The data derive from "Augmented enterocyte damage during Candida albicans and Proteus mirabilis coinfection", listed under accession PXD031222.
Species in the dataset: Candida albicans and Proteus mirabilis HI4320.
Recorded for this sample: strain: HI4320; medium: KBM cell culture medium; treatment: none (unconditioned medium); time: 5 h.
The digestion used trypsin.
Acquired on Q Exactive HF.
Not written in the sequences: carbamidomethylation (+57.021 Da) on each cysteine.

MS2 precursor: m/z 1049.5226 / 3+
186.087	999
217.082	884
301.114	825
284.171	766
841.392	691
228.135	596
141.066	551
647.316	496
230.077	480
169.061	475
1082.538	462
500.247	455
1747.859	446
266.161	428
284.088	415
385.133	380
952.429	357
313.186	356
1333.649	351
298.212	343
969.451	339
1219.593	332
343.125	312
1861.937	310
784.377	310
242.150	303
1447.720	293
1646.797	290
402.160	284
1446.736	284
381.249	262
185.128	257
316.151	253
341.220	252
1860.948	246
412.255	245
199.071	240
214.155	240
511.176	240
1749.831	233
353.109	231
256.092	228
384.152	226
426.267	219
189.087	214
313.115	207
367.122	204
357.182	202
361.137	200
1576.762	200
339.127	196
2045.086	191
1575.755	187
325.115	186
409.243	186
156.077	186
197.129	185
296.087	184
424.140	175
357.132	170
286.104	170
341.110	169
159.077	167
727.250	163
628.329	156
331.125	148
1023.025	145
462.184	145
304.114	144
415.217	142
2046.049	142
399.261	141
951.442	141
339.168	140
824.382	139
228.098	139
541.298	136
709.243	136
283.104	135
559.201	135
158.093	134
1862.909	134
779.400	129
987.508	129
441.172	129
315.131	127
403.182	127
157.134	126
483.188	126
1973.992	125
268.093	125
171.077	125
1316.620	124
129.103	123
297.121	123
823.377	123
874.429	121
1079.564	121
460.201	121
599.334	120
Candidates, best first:
1. ANDTGSSEVQIALLTAEINHLQGHFSEHK 0.99
Formula: C135H212N40O47 | Monoisotopic mass: 3145.5429 Da | Share of listed intensity explained: 75% | Backbone bonds with an ion: 20 of 28 | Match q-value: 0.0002 | Protein's organism: Proteus mirabilis | Neutral mass: 3145.546 Da | Stretches of unproven order: A1-N2, G5-Q10, S26-E27, H28-K29
Peak labels:
186.087 → b2
217.082 → internal DT
301.114 → b3
284.171 → y2
841.392 → y7
228.135 → internal VQ
141.066 → internal TG-18
647.316 → y5
230.077 → internal ND
169.061 → b2-17
1082.538 → y9
500.247 → y4
1747.859 → y15
266.161 → y2-18
284.088 → b3-17
385.133 → b4-17
952.429 → y8-17
313.186 → internal QIA
1333.649 → y11
298.212 → internal IAL
969.451 → y8
1219.593 → y10
1861.937 → y16 13C
784.377 → y6
242.150 → internal QI
1646.797 → y14
402.160 → b4
1446.736 → y12
185.128 → internal IA
316.151 → internal SEV
341.220 → internal VQI
1860.948 → y16
412.255 → internal VQIA
199.071 → internal DT-18
214.155 → internal QI-28
384.152 → b4-18
189.087 → internal DT-28
313.115 → internal NDT-18
361.137 → internal DTGS
1576.762 → y13 13C
2045.086 → y18
1575.755 → y13
286.104 → internal SSE-18
159.077 → internal TG
331.125 → internal NDT
1023.025 → y18^2+
304.114 → internal SSE
415.217 → internal LTAE
399.261 → internal ALLT
951.442 → y8-18
824.382 → y7-17
283.104 → b3-18
158.093 → a2
987.508 → y17^2+
441.172 → b5-18
403.182 → internal SSEV
157.134 → internal IA-28
1973.992 → y17
1316.620 → y11-17
129.103 → y1-18
823.377 → y7-18
874.429 → y15^2+
1079.564 → y19^2+